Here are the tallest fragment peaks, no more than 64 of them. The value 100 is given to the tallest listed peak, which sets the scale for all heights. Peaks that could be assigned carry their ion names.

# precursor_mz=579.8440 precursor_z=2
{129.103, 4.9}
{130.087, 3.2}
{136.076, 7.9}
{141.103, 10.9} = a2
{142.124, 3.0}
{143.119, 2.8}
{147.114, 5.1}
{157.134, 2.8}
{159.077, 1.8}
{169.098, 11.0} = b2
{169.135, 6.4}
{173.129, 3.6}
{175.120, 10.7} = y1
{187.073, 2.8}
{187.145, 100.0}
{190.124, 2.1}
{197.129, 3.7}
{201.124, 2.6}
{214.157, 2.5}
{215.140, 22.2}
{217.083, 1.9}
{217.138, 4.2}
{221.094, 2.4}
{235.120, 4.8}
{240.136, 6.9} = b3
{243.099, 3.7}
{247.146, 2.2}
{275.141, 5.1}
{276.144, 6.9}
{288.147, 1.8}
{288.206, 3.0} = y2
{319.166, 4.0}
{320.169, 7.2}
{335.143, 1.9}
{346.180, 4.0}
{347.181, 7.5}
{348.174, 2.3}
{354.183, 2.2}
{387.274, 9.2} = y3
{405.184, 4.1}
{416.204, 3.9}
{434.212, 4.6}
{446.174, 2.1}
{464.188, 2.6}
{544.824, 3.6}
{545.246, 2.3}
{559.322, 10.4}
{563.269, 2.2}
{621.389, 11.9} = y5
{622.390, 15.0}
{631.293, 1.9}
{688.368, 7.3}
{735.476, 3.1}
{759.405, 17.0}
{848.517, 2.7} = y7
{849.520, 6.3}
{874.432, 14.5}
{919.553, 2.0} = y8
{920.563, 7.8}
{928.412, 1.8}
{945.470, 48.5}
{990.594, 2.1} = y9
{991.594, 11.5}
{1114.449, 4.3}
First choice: APAANLPHVLR (prob. 0.90)
Chemical formula: C52H87N17O13
Monoisotopic mass: 1157.6669 Da
Likely also present: TIADAEGDVLR [z=2] - b2 215.140, y5 559.322, y6 688.368, y7 759.405, y8 874.432, y9 945.470

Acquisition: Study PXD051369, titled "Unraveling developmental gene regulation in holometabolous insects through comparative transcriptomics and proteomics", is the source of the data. This one is from Bombyx mori. Experimental condition: material: whole animal; time: egg, freshly laid (white); stage: egg. Digested with trypsin. Setup: Orbitrap Exploris 480, HCD.